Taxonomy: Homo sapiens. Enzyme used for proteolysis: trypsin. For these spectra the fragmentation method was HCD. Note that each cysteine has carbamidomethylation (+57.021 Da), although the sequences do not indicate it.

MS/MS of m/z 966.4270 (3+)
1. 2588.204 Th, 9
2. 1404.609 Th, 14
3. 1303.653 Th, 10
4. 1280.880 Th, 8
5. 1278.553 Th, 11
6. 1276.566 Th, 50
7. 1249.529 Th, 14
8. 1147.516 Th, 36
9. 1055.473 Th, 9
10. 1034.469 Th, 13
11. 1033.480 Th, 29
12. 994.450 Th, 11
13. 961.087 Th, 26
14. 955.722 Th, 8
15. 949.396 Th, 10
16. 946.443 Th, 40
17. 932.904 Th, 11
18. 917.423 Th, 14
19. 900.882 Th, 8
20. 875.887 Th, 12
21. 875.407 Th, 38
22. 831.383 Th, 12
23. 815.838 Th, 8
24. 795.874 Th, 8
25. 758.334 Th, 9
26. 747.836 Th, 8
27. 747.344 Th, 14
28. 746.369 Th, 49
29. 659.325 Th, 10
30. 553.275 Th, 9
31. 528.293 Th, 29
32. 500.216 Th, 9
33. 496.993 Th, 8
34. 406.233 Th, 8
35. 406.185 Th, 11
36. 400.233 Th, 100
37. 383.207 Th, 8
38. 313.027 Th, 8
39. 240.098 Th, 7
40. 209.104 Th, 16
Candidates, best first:
* AHKDTFMYNQEQQENSAESMQPQR	0.99
Modified residues: none
Monoisotopic mass: 2896.2505 Da
Precursor mass error: +3.0 ppm
Backbone bonds with an ion: 14 of 23
From protein: Nuclear receptor subfamily 1 group D member 2 (NR1D2, Q14995)
Position in protein: 260-283
Protein's organism: Homo sapiens
Observed mass: 2896.259 Da
Residues whose order the peaks leave open: A1-H2, K3-T5, F6-M7, N9-Q12, P22-R24
Fragment assignments: 400.233 y(3); 528.293 y(4); 659.325 y(5); 746.369 y(6); 875.407 y(7); 946.443 y(8); 1033.480 y(9); 1147.516 y(10); 1276.566 y(11); 1404.609 y(12); 209.104 b(2); 553.275 b(5); 831.383 b(7); 994.450 b(8); 875.887 b(14) 2+; 932.904 b(15) 2+; 1249.529 b(21) 2+; 383.207 y(3)-NH3; 758.334 y(13)-NH3 2+; 500.216 internal-NQEQ